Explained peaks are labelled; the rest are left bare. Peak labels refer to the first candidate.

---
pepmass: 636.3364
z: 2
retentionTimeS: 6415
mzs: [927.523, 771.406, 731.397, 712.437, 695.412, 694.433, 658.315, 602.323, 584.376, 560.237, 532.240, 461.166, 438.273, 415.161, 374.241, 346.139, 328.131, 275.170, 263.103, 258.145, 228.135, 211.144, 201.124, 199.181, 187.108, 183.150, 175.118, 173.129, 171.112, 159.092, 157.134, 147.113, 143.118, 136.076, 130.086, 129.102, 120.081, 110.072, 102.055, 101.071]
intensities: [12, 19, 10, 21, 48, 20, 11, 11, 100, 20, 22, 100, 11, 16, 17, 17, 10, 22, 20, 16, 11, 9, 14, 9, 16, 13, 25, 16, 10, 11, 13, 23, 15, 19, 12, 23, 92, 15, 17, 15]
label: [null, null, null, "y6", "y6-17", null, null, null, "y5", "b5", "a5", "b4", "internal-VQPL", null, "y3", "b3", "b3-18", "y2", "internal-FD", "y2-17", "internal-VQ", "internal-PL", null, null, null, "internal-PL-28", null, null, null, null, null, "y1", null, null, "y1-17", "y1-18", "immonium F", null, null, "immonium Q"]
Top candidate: (pyro)-QSFDVQPLVQK
How sure: high
Mods: cyclisation to pyroglutamate on the N-terminus
Molecular formula: C58H90N14O18
Precursor mass error: +2.0 ppm
Intensity explained: 69%
Cleavages seen: 7 of 10
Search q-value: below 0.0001
Residues the ladder does not order: Q1-F3, P7-L8

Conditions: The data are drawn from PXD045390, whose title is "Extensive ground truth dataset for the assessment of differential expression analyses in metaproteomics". Digestion protease: trypsin. Acquired on Orbitrap Exploris 480 with HCD.